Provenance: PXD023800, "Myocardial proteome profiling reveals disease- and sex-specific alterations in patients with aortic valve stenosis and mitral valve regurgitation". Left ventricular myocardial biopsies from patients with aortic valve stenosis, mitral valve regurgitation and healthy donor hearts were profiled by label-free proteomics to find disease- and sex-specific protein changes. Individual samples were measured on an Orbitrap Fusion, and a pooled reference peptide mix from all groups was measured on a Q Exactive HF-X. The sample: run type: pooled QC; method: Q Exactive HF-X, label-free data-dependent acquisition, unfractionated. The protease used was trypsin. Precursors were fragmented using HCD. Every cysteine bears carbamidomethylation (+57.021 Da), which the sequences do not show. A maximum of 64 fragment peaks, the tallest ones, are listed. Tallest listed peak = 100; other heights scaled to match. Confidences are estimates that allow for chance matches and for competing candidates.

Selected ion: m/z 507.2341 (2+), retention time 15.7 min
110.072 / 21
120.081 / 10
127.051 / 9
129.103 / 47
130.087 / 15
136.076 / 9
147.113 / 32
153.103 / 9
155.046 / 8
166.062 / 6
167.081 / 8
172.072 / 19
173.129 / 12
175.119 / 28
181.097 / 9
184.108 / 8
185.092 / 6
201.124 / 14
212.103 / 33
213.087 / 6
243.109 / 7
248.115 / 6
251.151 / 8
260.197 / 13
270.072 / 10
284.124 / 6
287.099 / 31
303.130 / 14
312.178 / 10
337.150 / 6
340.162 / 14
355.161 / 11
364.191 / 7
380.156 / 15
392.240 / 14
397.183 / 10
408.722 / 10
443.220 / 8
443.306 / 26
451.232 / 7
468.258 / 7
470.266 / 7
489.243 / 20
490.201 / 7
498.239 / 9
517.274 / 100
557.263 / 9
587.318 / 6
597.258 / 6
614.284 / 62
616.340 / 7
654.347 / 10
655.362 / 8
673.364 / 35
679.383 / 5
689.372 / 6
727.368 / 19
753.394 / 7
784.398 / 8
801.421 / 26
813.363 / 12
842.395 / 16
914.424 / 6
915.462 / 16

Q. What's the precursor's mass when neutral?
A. Take the m/z, subtract 1.00728, multiply what remains by 2, and you get 1012.454 Da.

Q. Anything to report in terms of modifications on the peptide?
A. None.

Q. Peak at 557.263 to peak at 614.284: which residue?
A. A difference of 57.021 is observed; it matches glycine (G), residue mass 57.021.

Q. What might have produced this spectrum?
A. GNDLGNMHR, very high, 99%

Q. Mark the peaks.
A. imm. H at 110.07, b2-NH3 at 155.05, b2 at 172.07, y1 at 175.12, b3-NH3 at 270.07, b3 at 287.10, y2 at 312.18, y6++ at 364.19, y3 at 443.22, y4 at 557.26, y5-NH3 at 597.26, y5 at 614.28, y6 at 727.37, y7 at 842.40

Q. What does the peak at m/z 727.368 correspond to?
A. m/z 727.368 is identified as y6, representing the last 6 residues (LGNMHR), charge 1+.